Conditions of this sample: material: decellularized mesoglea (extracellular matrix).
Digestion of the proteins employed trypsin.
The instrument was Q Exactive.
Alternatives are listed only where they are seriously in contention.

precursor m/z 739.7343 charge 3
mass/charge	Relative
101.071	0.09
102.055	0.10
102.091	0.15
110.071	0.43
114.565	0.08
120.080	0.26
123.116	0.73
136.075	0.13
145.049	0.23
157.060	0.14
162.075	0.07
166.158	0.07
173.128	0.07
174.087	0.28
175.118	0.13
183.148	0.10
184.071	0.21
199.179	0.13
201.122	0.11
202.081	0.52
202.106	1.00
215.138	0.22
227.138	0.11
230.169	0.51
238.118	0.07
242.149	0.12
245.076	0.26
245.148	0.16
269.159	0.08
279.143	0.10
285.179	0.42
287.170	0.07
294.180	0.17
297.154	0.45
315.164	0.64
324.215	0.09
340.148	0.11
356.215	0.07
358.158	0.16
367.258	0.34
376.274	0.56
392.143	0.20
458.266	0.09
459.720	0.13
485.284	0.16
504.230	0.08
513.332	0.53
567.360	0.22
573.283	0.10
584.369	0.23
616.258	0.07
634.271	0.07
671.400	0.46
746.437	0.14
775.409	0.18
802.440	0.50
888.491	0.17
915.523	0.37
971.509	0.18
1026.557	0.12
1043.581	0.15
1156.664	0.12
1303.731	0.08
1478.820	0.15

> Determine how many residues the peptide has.
Residue count: 17.

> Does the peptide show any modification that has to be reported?
Yes. The peptide carries the following: a TMT 6/10/11-plex tag on K17.

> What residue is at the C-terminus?
Lysine, symbol K.

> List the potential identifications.
NSIIELDEFLQLMSAHK[+229.1629]
Confidence in the match: 90%

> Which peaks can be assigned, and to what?
y1 at 376.274, y2 at 513.332, y3 at 584.369, y4 at 671.400, y5 at 802.440, y6 at 915.523, y6++ at 458.266, y7 at 1043.581, y8 at 1156.664, y9 at 1303.731, b2 at 202.081, b3 at 315.164, y7-NH3 at 1026.557, b2-H2O at 184.071, b3-H2O at 297.154, a2 at 174.087, a3 at 287.170, internal SI-CO at 173.128, internal SI at 201.122, internal LQ at 242.149, internal DE at 245.076, internal ELD-H2O at 340.148, internal IIE at 356.215, internal ELD at 358.158, internal DEF at 392.143, imm(Q) at 101.071, imm(E) at 102.055, imm(H) at 110.071, imm(F) at 120.080, cleaved tag at 230.169